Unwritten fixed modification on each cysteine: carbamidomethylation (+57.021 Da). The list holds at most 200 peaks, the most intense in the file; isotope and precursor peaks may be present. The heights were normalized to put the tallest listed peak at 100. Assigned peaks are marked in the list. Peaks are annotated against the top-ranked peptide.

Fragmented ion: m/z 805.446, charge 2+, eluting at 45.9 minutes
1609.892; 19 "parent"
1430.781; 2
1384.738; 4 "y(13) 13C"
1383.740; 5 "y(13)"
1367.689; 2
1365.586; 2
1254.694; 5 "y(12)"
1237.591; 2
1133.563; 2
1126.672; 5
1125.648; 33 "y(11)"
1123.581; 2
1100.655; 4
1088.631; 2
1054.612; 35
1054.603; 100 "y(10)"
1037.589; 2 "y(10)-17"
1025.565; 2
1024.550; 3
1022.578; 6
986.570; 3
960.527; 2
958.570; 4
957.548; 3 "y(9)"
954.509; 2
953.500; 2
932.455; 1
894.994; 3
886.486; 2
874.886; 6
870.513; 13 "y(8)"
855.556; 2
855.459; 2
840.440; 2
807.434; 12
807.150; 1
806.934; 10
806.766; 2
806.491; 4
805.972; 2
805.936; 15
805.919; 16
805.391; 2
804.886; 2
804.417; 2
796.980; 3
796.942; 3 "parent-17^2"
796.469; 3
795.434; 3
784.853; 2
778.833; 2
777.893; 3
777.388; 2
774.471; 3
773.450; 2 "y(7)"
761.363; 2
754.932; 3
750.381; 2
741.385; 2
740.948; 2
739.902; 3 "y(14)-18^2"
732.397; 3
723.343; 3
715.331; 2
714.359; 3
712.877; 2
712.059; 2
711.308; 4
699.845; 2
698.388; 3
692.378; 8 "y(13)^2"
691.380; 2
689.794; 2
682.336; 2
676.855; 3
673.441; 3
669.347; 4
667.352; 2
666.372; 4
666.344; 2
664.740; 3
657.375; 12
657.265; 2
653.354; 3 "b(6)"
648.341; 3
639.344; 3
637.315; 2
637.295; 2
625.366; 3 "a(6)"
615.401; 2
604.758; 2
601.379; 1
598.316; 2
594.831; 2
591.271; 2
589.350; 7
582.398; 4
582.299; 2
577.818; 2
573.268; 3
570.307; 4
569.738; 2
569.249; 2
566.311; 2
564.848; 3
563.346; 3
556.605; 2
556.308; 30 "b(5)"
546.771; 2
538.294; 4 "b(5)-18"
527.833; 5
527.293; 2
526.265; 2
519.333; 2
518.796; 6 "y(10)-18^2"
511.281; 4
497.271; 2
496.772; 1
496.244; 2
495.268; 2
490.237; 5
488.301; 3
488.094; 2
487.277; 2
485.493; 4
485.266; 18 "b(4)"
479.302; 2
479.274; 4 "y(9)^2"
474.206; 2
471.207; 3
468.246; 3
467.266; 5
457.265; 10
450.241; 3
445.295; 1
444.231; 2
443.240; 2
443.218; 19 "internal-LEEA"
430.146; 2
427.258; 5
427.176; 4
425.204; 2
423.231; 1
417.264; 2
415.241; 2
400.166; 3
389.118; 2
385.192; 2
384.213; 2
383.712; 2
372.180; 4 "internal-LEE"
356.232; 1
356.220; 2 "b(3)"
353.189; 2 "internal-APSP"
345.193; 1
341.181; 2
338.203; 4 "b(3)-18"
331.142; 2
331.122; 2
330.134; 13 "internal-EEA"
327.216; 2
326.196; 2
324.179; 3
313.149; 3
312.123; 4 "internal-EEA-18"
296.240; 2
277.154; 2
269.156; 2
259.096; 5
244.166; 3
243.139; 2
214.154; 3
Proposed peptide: LLEEAPSPALTAELR (prob. 90%)
Mods: none; Elemental formula: C71H120N18O24; Intensity explained: 40%; Bond coverage: 7 of 14; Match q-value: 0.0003; Measured neutral mass: 1608.877 Da

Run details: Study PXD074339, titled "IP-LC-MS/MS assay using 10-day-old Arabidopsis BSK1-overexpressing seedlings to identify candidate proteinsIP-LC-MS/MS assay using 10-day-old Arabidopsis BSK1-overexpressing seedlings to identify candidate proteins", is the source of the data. Derived from Arabidopsis thaliana. The sample: material: seedlings; time: 10 days; extract: anti-GFP immunoprecipitation. The digest was prepared with trypsin. Instrument and fragmentation method: timsTOF Pro, CID.